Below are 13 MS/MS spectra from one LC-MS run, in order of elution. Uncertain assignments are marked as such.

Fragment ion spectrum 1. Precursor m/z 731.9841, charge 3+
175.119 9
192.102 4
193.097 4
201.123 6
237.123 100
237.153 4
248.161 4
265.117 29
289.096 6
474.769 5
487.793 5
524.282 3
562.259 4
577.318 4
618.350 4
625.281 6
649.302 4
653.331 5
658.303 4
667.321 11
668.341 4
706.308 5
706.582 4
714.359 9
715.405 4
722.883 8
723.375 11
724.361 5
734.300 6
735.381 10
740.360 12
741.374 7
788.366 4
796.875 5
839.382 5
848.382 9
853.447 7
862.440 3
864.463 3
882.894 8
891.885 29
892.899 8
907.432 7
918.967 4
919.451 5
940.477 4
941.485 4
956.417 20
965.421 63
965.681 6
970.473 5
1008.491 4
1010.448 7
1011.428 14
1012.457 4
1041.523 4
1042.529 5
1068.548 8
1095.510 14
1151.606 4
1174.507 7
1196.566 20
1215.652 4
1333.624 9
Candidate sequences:
1. TYFSCTSAHTSTGDGTAMVTR (very high)
Modified residues: none
Monoisotopic mass: 2192.9467 Da
Peak assignments:
175.119 9 y1
192.102 4 ?
193.097 4 ?
201.123 6 internal VT
237.123 100 a2
237.153 4 ?
248.161 4 ?
265.117 29 b2
289.096 6 ?
474.769 5 ?
487.793 5 ?
524.282 3 ?
562.259 4 ?
577.318 4 y5
618.350 4 ?
625.281 6 ?
649.302 4 ?
653.331 5 ?
658.303 4 y13-H2O++
667.321 11 y13++
668.341 4 ?
706.308 5 ?
706.582 4 ?
714.359 9 ?
715.405 4 ?
722.883 8 ?
723.375 11 ?
724.361 5 ?
734.300 6 ?
735.381 10 y7
740.360 12 ?
741.374 7 ?
788.366 4 y16-NH3++
796.875 5 y16++
839.382 5 y17-H2O++
848.382 9 y17++
853.447 7 ?
862.440 3 ?
864.463 3 ?
882.894 8 y18-H2O++
891.885 29 y18++
892.899 8 ?
907.432 7 y9
918.967 4 ?
919.451 5 ?
940.477 4 ?
941.485 4 ?
956.417 20 y19-H2O++
965.421 63 y19++
965.681 6 ?
970.473 5 ?
1008.491 4 y10
1010.448 7 ?
1011.428 14 ?
1012.457 4 ?
1041.523 4 ?
1042.529 5 ?
1068.548 8 ?
1095.510 14 y11
1151.606 4 ?
1174.507 7 ?
1196.566 20 y12
1215.652 4 ?
1333.624 9 y13

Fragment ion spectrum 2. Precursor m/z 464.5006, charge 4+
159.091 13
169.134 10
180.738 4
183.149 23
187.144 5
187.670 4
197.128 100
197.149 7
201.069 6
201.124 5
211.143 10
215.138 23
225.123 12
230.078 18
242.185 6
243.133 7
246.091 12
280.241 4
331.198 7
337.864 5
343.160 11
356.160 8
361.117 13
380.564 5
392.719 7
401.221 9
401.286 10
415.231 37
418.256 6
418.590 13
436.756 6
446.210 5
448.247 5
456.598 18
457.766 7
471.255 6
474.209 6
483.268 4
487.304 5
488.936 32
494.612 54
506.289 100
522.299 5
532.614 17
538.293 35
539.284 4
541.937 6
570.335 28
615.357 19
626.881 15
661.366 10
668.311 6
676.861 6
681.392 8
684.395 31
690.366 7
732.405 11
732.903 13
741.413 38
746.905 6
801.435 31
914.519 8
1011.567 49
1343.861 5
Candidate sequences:
1. ELMNDIKPIWQRPSK (very high)
Modified residues: none
Monoisotopic mass: 1853.9822 Da
Peak assignments:
159.091 13 imm W
169.134 10 ?
180.738 4 ?
183.149 23 internal PI-CO
187.144 5 ?
187.670 4 ?
197.128 100 ?
197.149 7 ?
201.069 6 ?
201.124 5 ?
211.143 10 internal PI
215.138 23 a2
225.123 12 b2-H2O
230.078 18 internal ND
242.185 6 internal IK
243.133 7 b2
246.091 12 internal MN
280.241 4 ?
331.198 7 y3
337.864 5 y8+++
343.160 11 internal NDI
356.160 8 b3-H2O
361.117 13 internal MND
380.564 5 y9+++
392.719 7 ?
401.221 9 y6++
401.286 10 ?
415.231 37 ?
418.256 6 y10+++
418.590 13 ?
436.756 6 ?
446.210 5 ?
448.247 5 ?
456.598 18 y11+++
457.766 7 y7++
471.255 6 internal NDIK
474.209 6 ?
483.268 4 ?
487.304 5 y4
488.936 32 ?
494.612 54 y12+++
506.289 100 y8++
522.299 5 ?
532.614 17 ?
538.293 35 y13+++
539.284 4 ?
541.937 6 ?
570.335 28 y9++
615.357 19 y5
626.881 15 y10++
661.366 10 ?
668.311 6 ?
676.861 6 ?
681.392 8 ?
684.395 31 y11++
690.366 7 ?
732.405 11 y12-H2O++
732.903 13 y12-NH3++
741.413 38 y12++
746.905 6 ?
801.435 31 y6
914.519 8 y7
1011.567 49 y8
1343.861 5 ?

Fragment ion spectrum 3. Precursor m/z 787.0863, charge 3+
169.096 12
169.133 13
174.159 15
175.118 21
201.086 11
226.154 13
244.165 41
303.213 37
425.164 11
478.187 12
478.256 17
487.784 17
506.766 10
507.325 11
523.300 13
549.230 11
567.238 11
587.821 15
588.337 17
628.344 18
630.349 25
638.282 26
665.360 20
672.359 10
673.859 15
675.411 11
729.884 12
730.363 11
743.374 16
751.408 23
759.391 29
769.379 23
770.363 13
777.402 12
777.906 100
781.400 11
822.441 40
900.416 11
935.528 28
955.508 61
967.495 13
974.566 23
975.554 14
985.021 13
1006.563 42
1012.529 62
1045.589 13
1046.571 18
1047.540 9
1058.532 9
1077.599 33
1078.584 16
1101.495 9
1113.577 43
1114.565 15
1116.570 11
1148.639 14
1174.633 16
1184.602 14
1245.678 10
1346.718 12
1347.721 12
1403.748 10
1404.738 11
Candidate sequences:
1. KPPLAPALGEAEATGPVEASDLPK via the M+1 peak (very high)
Modified residues: none
Monoisotopic mass: 2357.2478 Da
Peak assignments:
169.096 12 internal AP
169.133 13 ?
174.159 15 ?
175.118 21 ?
201.086 11 internal EA
226.154 13 b2
244.165 41 y2
303.213 37 ?
425.164 11 ?
478.187 12 ?
478.256 17 y9++
487.784 17 b10++
506.766 10 y10++
507.325 11 b5
523.300 13 b11++
549.230 11 ?
567.238 11 ?
587.821 15 b12++
588.337 17 ?
628.344 18 ?
630.349 25 y6
638.282 26 ?
665.360 20 b14-NH3++
672.359 10 ?
673.859 15 b14++
675.411 11 b7
729.884 12 ?
730.363 11 ?
743.374 16 ?
751.408 23 ?
759.391 29 y7
769.379 23 ?
770.363 13 ?
777.402 12 ?
777.906 100 ?
781.400 11 ?
822.441 40 ?
900.416 11 ?
935.528 28 ?
955.508 61 y9
967.495 13 ?
974.566 23 b10
975.554 14 ?
985.021 13 ?
1006.563 42 ?
1012.529 62 y10
1045.589 13 b11
1046.571 18 ?
1047.540 9 ?
1058.532 9 y22-NH3++
1077.599 33 ?
1078.584 16 ?
1101.495 9 ?
1113.577 43 y11
1114.565 15 ?
1116.570 11 ?
1148.639 14 ?
1174.633 16 b12
1184.602 14 y12
1245.678 10 b13
1346.718 12 b14
1347.721 12 b14 iso1
1403.748 10 b15
1404.738 11 ?

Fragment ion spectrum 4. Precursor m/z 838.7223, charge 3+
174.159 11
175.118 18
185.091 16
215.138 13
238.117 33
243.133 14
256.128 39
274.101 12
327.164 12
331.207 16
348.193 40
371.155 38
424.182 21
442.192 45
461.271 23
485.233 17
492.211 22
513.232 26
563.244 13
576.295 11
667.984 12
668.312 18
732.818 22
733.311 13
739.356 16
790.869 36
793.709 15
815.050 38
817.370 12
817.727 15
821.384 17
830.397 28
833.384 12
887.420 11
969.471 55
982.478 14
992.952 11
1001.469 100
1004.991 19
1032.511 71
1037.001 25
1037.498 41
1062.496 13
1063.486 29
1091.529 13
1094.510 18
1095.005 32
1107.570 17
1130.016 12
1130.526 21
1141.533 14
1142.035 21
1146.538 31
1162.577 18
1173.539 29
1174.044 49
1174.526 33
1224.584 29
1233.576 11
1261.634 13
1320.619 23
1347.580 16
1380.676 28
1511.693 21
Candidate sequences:
1. APSADAPMFVM[Oxidation]GVNQDKYDNSLK (moderate)
2. APSADAPM[Oxidation]FVMGVNQDKYDNSLK (very low)
Positional isomers that this scan does not fully resolve.
Peak assignments (best match):
174.159 11 ?
175.118 18 ?
185.091 16 ?
215.138 13 ?
238.117 33 b3-H2O
243.133 14 ?
256.128 39 b3
274.101 12 internal SAD
327.164 12 b4
331.207 16 ?
348.193 40 ?
371.155 38 internal PSAD
424.182 21 b5-H2O
442.192 45 b5
461.271 23 y4
485.233 17 a6
492.211 22 ?
513.232 26 b6
563.244 13 ?
576.295 11 y5
667.984 12 ?
668.312 18 ?
732.818 22 ?
733.311 13 ?
739.356 16 y6
790.869 36 ?
793.709 15 ?
815.050 38 ?
817.370 12 ?
817.727 15 ?
821.384 17 ?
830.397 28 ?
833.384 12 ?
887.420 11 y15++
969.471 55 y17-CH4SO++
982.478 14 y8
992.952 11 y17-NH3++
1001.469 100 y17++
1004.991 19 y18-CH4SO++
1032.511 71 ?
1037.001 25 y18++
1037.498 41 y18++ iso1
1062.496 13 y19-CH4SO++
1063.486 29 ?
1091.529 13 ?
1094.510 18 y19++
1095.005 32 y19++ iso1
1107.570 17 ?
1130.016 12 y20++
1130.526 21 y20++ iso1
1141.533 14 y21-CH4SO++
1142.035 21 y21-CH4SO++ iso1
1146.538 31 ?
1162.577 18 ?
1173.539 29 y21++
1174.044 49 y21++ iso1
1174.526 33 ?
1224.584 29 y10
1233.576 11 ?
1261.634 13 ?
1320.619 23 ?
1347.580 16 ?
1380.676 28 y12
1511.693 21 ?

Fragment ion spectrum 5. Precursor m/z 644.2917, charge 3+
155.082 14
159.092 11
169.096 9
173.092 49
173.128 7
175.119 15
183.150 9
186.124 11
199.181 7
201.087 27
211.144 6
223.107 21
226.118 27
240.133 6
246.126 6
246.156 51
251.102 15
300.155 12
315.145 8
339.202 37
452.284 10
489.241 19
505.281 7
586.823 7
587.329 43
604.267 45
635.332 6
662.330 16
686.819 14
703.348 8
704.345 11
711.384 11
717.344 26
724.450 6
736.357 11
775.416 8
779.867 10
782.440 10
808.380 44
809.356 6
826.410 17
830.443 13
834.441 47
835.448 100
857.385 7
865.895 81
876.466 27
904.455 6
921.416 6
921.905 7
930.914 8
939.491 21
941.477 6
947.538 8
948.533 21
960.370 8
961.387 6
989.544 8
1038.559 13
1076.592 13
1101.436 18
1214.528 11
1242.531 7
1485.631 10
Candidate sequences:
1. AEDGSVIDYELIDQDAR, carrying a sodium ion in place of a proton (+21.982 Da) at an undetermined site (high)
Peak assignments:
155.082 14 ?
159.092 11 ?
169.096 9 ?
173.092 49 a2
173.128 7 ?
175.119 15 y1
183.150 9 ?
186.124 11 ?
199.181 7 ?
201.087 27 b2
211.144 6 ?
223.107 21 ?
226.118 27 ?
240.133 6 ?
246.126 6 ?
246.156 51 y2
251.102 15 internal ID[Cation:Na]
300.155 12 ?
315.145 8 ?
339.202 37 ?
452.284 10 ?
489.241 19 y4
505.281 7 ?
586.823 7 ?
587.329 43 ?
604.267 45 y5
635.332 6 ?
662.330 16 ?
686.819 14 y11++
703.348 8 ?
704.345 11 ?
711.384 11 ?
717.344 26 ?
724.450 6 ?
736.357 11 y12++
775.416 8 ?
779.867 10 y13++
782.440 10 ?
808.380 44 y14++
809.356 6 ?
826.410 17 ?
830.443 13 y7
834.441 47 ?
835.448 100 ?
857.385 7 y15-NH3++
865.895 81 y15++
876.466 27 ?
904.455 6 ?
921.416 6 y16-H2O++
921.905 7 y16-NH3++
930.914 8 ?
939.491 21 ?
941.477 6 ?
947.538 8 ?
948.533 21 ?
960.370 8 ?
961.387 6 ?
989.544 8 ?
1038.559 13 ?
1076.592 13 ?
1101.436 18 b10
1214.528 11 b11
1242.531 7 y10-NH3
1485.631 10 ?

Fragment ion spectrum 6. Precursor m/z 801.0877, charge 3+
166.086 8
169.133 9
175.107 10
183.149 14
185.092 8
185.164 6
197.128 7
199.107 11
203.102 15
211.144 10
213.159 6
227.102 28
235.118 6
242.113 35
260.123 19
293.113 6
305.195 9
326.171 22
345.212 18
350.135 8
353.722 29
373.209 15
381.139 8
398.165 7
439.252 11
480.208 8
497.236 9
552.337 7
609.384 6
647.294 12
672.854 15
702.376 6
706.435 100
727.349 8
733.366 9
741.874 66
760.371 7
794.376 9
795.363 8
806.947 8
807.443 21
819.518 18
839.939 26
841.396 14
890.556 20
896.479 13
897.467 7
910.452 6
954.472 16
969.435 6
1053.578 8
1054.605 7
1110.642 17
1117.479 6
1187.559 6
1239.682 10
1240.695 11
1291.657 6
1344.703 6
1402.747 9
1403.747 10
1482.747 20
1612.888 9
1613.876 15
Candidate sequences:
1. GNPEVILPVPAFNVINGGSHAGNK (high)
Modified residues: none
Monoisotopic mass: 2400.2550 Da
Peak assignments:
166.086 8 ?
169.133 9 ?
175.107 10 ?
183.149 14 ?
185.092 8 ?
185.164 6 ?
197.128 7 ?
199.107 11 ?
203.102 15 ?
211.144 10 ?
213.159 6 ?
227.102 28 ?
235.118 6 ?
242.113 35 ?
260.123 19 ?
293.113 6 ?
305.195 9 ?
326.171 22 internal PEV
345.212 18 ?
350.135 8 ?
353.722 29 ?
373.209 15 ?
381.139 8 b4-NH3
398.165 7 b4
439.252 11 internal PEVI
480.208 8 b5-NH3
497.236 9 b5
552.337 7 internal PEVIL
609.384 6 ?
647.294 12 ?
672.854 15 ?
702.376 6 ?
706.435 100 ?
727.349 8 y8
733.366 9 y15-NH3++
741.874 66 y15++
760.371 7 ?
794.376 9 ?
795.363 8 ?
806.947 8 ?
807.443 21 ?
819.518 18 ?
839.939 26 y17++
841.396 14 y9
890.556 20 ?
896.479 13 y18++
897.467 7 ?
910.452 6 ?
954.472 16 y10
969.435 6 ?
1053.578 8 ?
1054.605 7 ?
1110.642 17 ?
1117.479 6 ?
1187.559 6 ?
1239.682 10 ?
1240.695 11 ?
1291.657 6 ?
1344.703 6 ?
1402.747 9 ?
1403.747 10 ?
1482.747 20 y15
1612.888 9 ?
1613.876 15 ?

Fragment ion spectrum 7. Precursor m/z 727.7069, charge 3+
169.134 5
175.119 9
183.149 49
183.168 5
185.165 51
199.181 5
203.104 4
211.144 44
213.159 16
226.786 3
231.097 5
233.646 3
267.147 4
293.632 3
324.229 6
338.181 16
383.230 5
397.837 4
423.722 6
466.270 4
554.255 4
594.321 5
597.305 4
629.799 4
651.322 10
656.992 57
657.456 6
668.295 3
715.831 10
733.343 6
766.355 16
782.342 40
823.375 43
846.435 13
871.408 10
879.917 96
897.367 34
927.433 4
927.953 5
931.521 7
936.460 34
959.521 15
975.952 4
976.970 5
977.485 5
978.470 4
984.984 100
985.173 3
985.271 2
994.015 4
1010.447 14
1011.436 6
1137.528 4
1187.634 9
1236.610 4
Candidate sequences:
1. LVPLLNTGDIIIDGGNSEYR + a sodium ion in place of a proton (+21.982 Da) (site open) (high)
Peak assignments:
169.134 5 ?
175.119 9 y1
183.149 49 internal PL-CO
183.168 5 ?
185.165 51 a2
199.181 5 ?
203.104 4 ?
211.144 44 internal PL
213.159 16 b2
226.786 3 ?
231.097 5 ?
233.646 3 ?
267.147 4 ?
293.632 3 ?
324.229 6 internal PLL
338.181 16 y2
383.230 5 ?
397.837 4 ?
423.722 6 ?
466.270 4 ?
554.255 4 y4
594.321 5 ?
597.305 4 ?
629.799 4 ?
651.322 10 ?
656.992 57 y18+++
657.456 6 ?
668.295 3 y5
715.831 10 y13++
733.343 6 ?
766.355 16 y14++
782.342 40 y7
823.375 43 y15++
846.435 13 ?
871.408 10 y16-NH3++
879.917 96 y16++
897.367 34 y8
927.433 4 ?
927.953 5 y17-NH3++
931.521 7 ?
936.460 34 y17++
959.521 15 ?
975.952 4 ?
976.970 5 ?
977.485 5 ?
978.470 4 ?
984.984 100 y18++
985.173 3 ?
985.271 2 ?
994.015 4 ?
1010.447 14 y9
1011.436 6 ?
1137.528 4 ?
1187.634 9 ?
1236.610 4 y11

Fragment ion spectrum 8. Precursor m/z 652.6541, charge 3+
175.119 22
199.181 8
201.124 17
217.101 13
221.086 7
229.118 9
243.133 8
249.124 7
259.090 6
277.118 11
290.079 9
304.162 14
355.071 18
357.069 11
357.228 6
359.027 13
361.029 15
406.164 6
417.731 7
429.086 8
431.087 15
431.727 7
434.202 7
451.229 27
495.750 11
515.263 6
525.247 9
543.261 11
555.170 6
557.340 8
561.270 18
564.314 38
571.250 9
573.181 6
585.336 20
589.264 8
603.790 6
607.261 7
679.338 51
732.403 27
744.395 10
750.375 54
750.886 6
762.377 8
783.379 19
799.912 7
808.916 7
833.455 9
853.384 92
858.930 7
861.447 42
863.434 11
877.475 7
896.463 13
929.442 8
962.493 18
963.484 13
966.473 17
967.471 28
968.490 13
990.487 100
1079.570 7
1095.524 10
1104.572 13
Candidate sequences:
1. VTRVEFEELCADLFER (very high)
Modified residues: none
Monoisotopic mass: 1954.9459 Da
Peak assignments:
175.119 22 y1
199.181 8 ?
201.124 17 b2
217.101 13 internal LC
221.086 7 ?
229.118 9 internal VE
243.133 8 internal EL
249.124 7 internal EF-CO
259.090 6 internal EE
277.118 11 internal EF
290.079 9 internal CAD
304.162 14 y2
355.071 18 ?
357.069 11 ?
357.228 6 b3
359.027 13 ?
361.029 15 ?
406.164 6 internal EFE
417.731 7 ?
429.086 8 ?
431.087 15 ?
431.727 7 ?
434.202 7 y3-NH3
451.229 27 y3
495.750 11 b8++
515.263 6 ?
525.247 9 ?
543.261 11 ?
555.170 6 ?
557.340 8 a5
561.270 18 ?
564.314 38 y4
571.250 9 ?
573.181 6 ?
585.336 20 b5
589.264 8 ?
603.790 6 b10++
607.261 7 ?
679.338 51 y5
732.403 27 b6
744.395 10 ?
750.375 54 y6
750.886 6 ?
762.377 8 ?
783.379 19 ?
799.912 7 ?
808.916 7 ?
833.455 9 a7
853.384 92 y7
858.930 7 ?
861.447 42 b7
863.434 11 ?
877.475 7 ?
896.463 13 ?
929.442 8 ?
962.493 18 a8
963.484 13 ?
966.473 17 y8
967.471 28 ?
968.490 13 ?
990.487 100 b8
1079.570 7 ?
1095.524 10 y9
1104.572 13 ?

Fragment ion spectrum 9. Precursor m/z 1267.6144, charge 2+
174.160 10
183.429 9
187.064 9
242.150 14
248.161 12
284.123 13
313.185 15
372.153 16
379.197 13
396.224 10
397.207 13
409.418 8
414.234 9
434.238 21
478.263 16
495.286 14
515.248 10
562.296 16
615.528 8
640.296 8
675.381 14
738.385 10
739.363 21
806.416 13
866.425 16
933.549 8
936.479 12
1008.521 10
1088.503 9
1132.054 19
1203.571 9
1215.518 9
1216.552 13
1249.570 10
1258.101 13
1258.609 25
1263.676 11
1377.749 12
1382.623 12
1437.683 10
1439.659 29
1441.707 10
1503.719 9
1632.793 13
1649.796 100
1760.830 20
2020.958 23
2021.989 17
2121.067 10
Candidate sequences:
1. QLATVNEQPLGNGFEEMIQWTK via the M+1 peak (very high)
Modified residues: none
Monoisotopic mass: 2532.2319 Da
Peak assignments:
174.160 10 ?
183.429 9 ?
187.064 9 ?
242.150 14 b2
248.161 12 y2
284.123 13 ?
313.185 15 b3
372.153 16 internal NEQ
379.197 13 ?
396.224 10 b4-H2O
397.207 13 b4-NH3
409.418 8 ?
414.234 9 b4
434.238 21 y3
478.263 16 ?
495.286 14 b5-H2O
515.248 10 ?
562.296 16 y4
615.528 8 ?
640.296 8 ?
675.381 14 y5
738.385 10 b7-H2O
739.363 21 b7-NH3
806.416 13 y6
866.425 16 b8-H2O
933.549 8 ?
936.479 12 ?
1008.521 10 ?
1088.503 9 ?
1132.054 19 ?
1203.571 9 ?
1215.518 9 ?
1216.552 13 ?
1249.570 10 ?
1258.101 13 parent-H2O++
1258.609 25 parent-NH3++
1263.676 11 ?
1377.749 12 ?
1382.623 12 y11
1437.683 10 ?
1439.659 29 y12
1441.707 10 ?
1503.719 9 ?
1632.793 13 y14-NH3
1649.796 100 y14
1760.830 20 y15-NH3
2020.958 23 y17
2021.989 17 ?
2121.067 10 ?

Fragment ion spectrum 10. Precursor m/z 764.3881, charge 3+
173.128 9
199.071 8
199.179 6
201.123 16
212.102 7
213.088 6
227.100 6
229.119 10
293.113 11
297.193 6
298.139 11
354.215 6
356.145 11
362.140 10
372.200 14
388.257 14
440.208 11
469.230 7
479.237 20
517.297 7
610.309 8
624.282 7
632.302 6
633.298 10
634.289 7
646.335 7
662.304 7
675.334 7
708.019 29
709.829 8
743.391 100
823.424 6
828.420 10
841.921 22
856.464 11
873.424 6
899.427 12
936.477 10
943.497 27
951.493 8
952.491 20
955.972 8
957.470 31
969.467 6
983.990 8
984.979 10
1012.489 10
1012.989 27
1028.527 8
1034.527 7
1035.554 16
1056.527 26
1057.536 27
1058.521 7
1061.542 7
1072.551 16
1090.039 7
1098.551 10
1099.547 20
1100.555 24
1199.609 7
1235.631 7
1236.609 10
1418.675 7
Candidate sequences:
1. LGPGGLDPVEVYESLPEELQK plus a sodium ion in place of a proton (+21.982 Da), site not determined (high)
Peak assignments:
173.128 9 ?
199.071 8 ?
199.179 6 ?
201.123 16 ?
212.102 7 internal GPG
213.088 6 ?
227.100 6 ?
229.119 10 ?
293.113 11 ?
297.193 6 ?
298.139 11 ?
354.215 6 ?
356.145 11 internal PEE
362.140 10 ?
372.200 14 y6++
388.257 14 y3
440.208 11 ?
469.230 7 internal LPEE
479.237 20 ?
517.297 7 y4
610.309 8 ?
624.282 7 ?
632.302 6 b7
633.298 10 ?
634.289 7 ?
646.335 7 y5
662.304 7 ?
675.334 7 y18+++
708.019 29 ?
709.829 8 ?
743.391 100 y6
823.424 6 ?
828.420 10 b9
841.921 22 ?
856.464 11 y7
873.424 6 ?
899.427 12 ?
936.477 10 ?
943.497 27 y8
951.493 8 ?
952.491 20 ?
955.972 8 ?
957.470 31 b10
969.467 6 ?
983.990 8 y17++
984.979 10 ?
1012.489 10 y18++
1012.989 27 ?
1028.527 8 ?
1034.527 7 ?
1035.554 16 ?
1056.527 26 b11
1057.536 27 b11 iso1
1058.521 7 ?
1061.542 7 ?
1072.551 16 y9
1090.039 7 ?
1098.551 10 ?
1099.547 20 ?
1100.555 24 ?
1199.609 7 ?
1235.631 7 y10
1236.609 10 ?
1418.675 7 ?

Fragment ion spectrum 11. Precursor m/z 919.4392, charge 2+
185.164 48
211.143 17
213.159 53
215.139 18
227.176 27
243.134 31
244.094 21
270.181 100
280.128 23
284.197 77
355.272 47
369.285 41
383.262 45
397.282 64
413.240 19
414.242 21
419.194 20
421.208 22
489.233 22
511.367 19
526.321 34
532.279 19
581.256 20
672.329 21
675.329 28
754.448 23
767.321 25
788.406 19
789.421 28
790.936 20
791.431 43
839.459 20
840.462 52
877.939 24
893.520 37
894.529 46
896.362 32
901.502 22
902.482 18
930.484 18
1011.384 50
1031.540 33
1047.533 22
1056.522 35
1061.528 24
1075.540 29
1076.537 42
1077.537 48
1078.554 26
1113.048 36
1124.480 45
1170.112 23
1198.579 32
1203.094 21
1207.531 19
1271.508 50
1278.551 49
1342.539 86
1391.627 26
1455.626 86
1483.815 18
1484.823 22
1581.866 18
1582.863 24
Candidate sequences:
1. VLGILAM[Oxidation]IDEGETDW[Dioxidation]K (high)
Modified residues: oxidation on M7 and dioxidation on W15
Monoisotopic mass: 1836.8815 Da
Peak assignments:
185.164 48 a2
211.143 17 ?
213.159 53 b2
215.139 18 ?
227.176 27 ?
243.134 31 ?
244.094 21 ?
270.181 100 b3
280.128 23 ?
284.197 77 internal LGI
355.272 47 a4
369.285 41 ?
383.262 45 b4
397.282 64 internal LGIL
413.240 19 ?
414.242 21 ?
419.194 20 ?
421.208 22 ?
489.233 22 ?
511.367 19 ?
526.321 34 ?
532.279 19 ?
581.256 20 y4
672.329 21 ?
675.329 28 ?
754.448 23 ?
767.321 25 y6
788.406 19 ?
789.421 28 ?
790.936 20 ?
791.431 43 ?
839.459 20 ?
840.462 52 ?
877.939 24 ?
893.520 37 ?
894.529 46 ?
896.362 32 y7
901.502 22 ?
902.482 18 ?
930.484 18 ?
1011.384 50 y8
1031.540 33 ?
1047.533 22 ?
1056.522 35 ?
1061.528 24 ?
1075.540 29 ?
1076.537 42 ?
1077.537 48 ?
1078.554 26 ?
1113.048 36 ?
1124.480 45 y9
1170.112 23 ?
1198.579 32 ?
1203.094 21 ?
1207.531 19 ?
1271.508 50 y10
1278.551 49 y11-CH4SO
1342.539 86 y11
1391.627 26 y12-CH4SO
1455.626 86 y12
1483.815 18 ?
1484.823 22 ?
1581.866 18 ?
1582.863 24 ?

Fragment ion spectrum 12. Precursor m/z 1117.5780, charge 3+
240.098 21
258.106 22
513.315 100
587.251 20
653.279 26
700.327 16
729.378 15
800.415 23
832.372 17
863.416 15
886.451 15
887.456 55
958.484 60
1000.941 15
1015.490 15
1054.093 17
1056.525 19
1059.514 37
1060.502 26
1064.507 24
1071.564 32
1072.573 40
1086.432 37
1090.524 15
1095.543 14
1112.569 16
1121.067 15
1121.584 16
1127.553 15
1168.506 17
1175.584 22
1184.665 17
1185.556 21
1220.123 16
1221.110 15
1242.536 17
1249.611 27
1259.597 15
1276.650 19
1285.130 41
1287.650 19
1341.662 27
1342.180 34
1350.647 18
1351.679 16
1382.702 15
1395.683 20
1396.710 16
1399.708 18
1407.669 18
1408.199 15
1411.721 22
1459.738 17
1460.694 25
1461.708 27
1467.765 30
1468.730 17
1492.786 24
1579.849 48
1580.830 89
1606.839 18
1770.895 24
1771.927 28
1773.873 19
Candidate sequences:
1. ATEQ[Deamidated]LQTALRDPAALPTLC[Carbamidomethyl]DLLASATDPQIR (low)
2. ATEQLQ[Deamidated]TALRDPAALPTLC[Carbamidomethyl]DLLASATDPQIR (very low)
Positional isomers that this scan does not fully resolve.
Peak assignments (best match):
240.098 21 ?
258.106 22 ?
513.315 100 y4
587.251 20 internal PTLC[Carbamidomethyl]D
653.279 26 ?
700.327 16 ?
729.378 15 y6
800.415 23 y7
832.372 17 ?
863.416 15 ?
886.451 15 ?
887.456 55 y8
958.484 60 y9
1000.941 15 ?
1015.490 15 ?
1054.093 17 ?
1056.525 19 ?
1059.514 37 ?
1060.502 26 ?
1064.507 24 ?
1071.564 32 y10
1072.573 40 y10 iso1
1086.432 37 ?
1090.524 15 ?
1095.543 14 ?
1112.569 16 ?
1121.067 15 ?
1121.584 16 ?
1127.553 15 ?
1168.506 17 ?
1175.584 22 ?
1184.665 17 y11
1185.556 21 ?
1220.123 16 ?
1221.110 15 ?
1242.536 17 ?
1249.611 27 ?
1259.597 15 ?
1276.650 19 ?
1285.130 41 ?
1287.650 19 ?
1341.662 27 ?
1342.180 34 ?
1350.647 18 ?
1351.679 16 ?
1382.702 15 ?
1395.683 20 ?
1396.710 16 b13
1399.708 18 ?
1407.669 18 ?
1408.199 15 ?
1411.721 22 ?
1459.738 17 y13
1460.694 25 ?
1461.708 27 ?
1467.765 30 b14
1468.730 17 ?
1492.786 24 ?
1579.849 48 ?
1580.830 89 b15
1606.839 18 ?
1770.895 24 y16
1771.927 28 ?
1773.873 19 ?

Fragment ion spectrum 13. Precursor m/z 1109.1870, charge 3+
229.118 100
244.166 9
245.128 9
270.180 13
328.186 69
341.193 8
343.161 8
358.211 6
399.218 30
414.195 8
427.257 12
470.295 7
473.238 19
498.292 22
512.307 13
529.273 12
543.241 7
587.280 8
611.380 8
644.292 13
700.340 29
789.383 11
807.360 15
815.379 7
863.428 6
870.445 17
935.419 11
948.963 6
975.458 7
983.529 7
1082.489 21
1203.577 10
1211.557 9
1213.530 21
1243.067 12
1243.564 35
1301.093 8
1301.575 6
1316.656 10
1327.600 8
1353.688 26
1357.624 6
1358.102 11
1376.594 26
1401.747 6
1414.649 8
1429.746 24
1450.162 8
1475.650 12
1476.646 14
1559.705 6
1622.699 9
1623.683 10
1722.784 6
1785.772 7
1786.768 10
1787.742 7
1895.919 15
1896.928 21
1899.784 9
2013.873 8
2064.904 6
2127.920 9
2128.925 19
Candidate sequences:
1. VEVVAINDPFIDLN[Deamidated]YM[Oxidation]VYMFQYDSTHGK (low)
2. VEVVAIN[Deamidated]DPFIDLNYM[Oxidation]VYMFQYDSTHGK (very low)
Positional isomers that this scan does not fully resolve.
Peak assignments (best match):
229.118 100 b2
244.166 9 ?
245.128 9 internal PF
270.180 13 internal VVA
328.186 69 b3
341.193 8 y3
343.161 8 internal IND
358.211 6 internal PFI
399.218 30 ?
414.195 8 ?
427.257 12 b4
470.295 7 a5
473.238 19 internal DPFI
498.292 22 b5
512.307 13 ?
529.273 12 y5
543.241 7 ?
587.280 8 ?
611.380 8 b6
644.292 13 y6
700.340 29 ?
789.383 11 ?
807.360 15 y7
815.379 7 ?
863.428 6 ?
870.445 17 ?
935.419 11 y8
948.963 6 ?
975.458 7 ?
983.529 7 ?
1082.489 21 y9
1203.577 10 ?
1211.557 9 y20-CH4SO++
1213.530 21 y10
1243.067 12 ?
1243.564 35 y20++
1301.093 8 y21++
1301.575 6 ?
1316.656 10 ?
1327.600 8 ?
1353.688 26 ?
1357.624 6 ?
1358.102 11 y22++
1376.594 26 y11
1401.747 6 ?
1414.649 8 y23++
1429.746 24 ?
1450.162 8 y24++
1475.650 12 y12
1476.646 14 y12 iso1
1559.705 6 ?
1622.699 9 y13
1623.683 10 ?
1722.784 6 ?
1785.772 7 y14
1786.768 10 y14 iso1
1787.742 7 ?
1895.919 15 ?
1896.928 21 ?
1899.784 9 ?
2013.873 8 y16
2064.904 6 y17-CH4SO
2127.920 9 ?
2128.925 19 y17

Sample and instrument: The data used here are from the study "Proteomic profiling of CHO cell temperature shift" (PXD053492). Organism(s): Cricetulus griseus. The sample was digested using trypsin. Spectra were recorded on Orbitrap Eclipse using HCD fragmentation.